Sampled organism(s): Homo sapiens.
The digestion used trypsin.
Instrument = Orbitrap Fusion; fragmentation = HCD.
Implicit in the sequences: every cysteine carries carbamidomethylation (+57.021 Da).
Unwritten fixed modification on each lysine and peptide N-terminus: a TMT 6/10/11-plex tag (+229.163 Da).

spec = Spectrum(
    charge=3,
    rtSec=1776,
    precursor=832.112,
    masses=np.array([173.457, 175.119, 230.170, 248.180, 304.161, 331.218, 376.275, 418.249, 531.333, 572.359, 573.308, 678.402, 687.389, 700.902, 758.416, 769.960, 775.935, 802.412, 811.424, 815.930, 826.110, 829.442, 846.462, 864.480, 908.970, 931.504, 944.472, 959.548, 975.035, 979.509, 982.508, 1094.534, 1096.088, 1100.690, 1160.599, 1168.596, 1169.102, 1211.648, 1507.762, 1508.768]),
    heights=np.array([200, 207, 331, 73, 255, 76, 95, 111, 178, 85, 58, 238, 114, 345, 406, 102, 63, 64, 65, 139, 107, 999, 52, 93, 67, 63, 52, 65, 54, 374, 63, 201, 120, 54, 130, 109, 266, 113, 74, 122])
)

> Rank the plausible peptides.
{"TSIFWN[Deamidated]DVKDPVSIEER": "99%"}

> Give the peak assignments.
y1 175.12, y2 304.16, y7 829.44, y8 944.47, y10^2 700.90, y11^2 758.42, y12^2 815.93, y13^2 908.97, y14^2 982.51, b1 331.22, b2 418.25, b3 531.33, b4 678.40, b5 864.48, b6 979.51, b7 1094.53, b9^2 775.94, b12^2 931.50, b15^2 1096.09, b16^2 1160.60, y7-H2O 811.42, p-H2O^3 826.11, int DVK 572.36, int N[Deamidated]DVK 687.39, tag ion 230.17